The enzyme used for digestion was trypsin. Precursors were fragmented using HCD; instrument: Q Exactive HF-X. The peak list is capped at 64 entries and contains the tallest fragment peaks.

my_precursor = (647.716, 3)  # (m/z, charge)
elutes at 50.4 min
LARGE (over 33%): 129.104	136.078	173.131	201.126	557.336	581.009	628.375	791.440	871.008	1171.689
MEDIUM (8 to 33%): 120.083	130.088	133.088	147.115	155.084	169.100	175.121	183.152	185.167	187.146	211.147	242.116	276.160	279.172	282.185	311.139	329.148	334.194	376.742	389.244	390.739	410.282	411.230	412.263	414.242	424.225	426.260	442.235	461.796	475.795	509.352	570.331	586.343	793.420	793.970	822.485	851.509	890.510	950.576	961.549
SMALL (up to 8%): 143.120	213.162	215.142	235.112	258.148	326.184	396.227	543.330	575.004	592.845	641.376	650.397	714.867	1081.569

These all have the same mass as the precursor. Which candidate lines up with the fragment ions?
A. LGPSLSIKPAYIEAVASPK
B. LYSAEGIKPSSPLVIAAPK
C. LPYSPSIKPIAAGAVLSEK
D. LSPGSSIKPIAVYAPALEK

The answer is D. Ion types: b and y; matched: 2 for A, 1 for B, 3 for C and 17 for D.

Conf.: secure
Labelled peaks: 147.115 y1+ +K, 276.160 y2+ +E, 389.244 y3+ +L, 557.336 y5+ +PA, 279.172 y5++, 628.375 y6+ +A, 791.440 y7+ +Y, 396.227 y7++, 890.510 y8+ +V, 961.549 y9+ +A, 1171.689 y11+ +PI, 586.343 y11++, 650.397 y12++ +K, 793.970 y15++ +SSI, 822.485 y16++ +G, 871.008 y17++ +P, 581.009 y17+++, 201.126 b2+ +LS, 442.235 b5+ +PGS, 129.104 y1-H2O+, 130.088 y1-NH3+, 258.148 y2-H2O+, 424.225 b5-H2O+, 173.131 a2+, 414.242 a5+, 155.084 internal PG, 169.100 internal AP, 183.152 internal PI-CO, 211.147 internal PI, 235.112 internal YA, 242.116 internal SPG, 282.185 internal PIA, 329.148 internal SPGS, 410.282 internal KPIA, 411.230 internal PALE, 570.331 internal PGSSIK, 136.078 immonium Y